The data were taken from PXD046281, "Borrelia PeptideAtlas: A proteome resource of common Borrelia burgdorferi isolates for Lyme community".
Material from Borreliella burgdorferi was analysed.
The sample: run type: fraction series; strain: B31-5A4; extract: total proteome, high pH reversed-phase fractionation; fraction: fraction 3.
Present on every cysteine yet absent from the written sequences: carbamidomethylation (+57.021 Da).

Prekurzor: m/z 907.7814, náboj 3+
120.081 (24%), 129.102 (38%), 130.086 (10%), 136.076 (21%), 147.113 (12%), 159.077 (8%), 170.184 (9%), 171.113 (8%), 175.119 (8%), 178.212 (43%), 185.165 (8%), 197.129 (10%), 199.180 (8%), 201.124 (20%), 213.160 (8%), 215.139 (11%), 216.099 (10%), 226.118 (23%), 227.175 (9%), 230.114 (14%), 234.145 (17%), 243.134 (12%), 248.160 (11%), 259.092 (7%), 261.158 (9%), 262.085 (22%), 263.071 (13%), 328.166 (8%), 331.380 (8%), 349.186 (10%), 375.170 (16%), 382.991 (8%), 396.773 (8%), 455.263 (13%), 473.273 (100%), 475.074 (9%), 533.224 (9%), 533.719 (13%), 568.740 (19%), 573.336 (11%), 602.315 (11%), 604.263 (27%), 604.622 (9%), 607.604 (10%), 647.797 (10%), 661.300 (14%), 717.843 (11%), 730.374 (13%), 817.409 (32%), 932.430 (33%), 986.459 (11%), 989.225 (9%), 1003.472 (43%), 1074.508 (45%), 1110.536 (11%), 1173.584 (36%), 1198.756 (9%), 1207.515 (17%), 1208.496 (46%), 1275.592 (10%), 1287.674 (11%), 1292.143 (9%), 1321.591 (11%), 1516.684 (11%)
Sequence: no peptide assigned
Precursor neutral mass: 2720.322 Da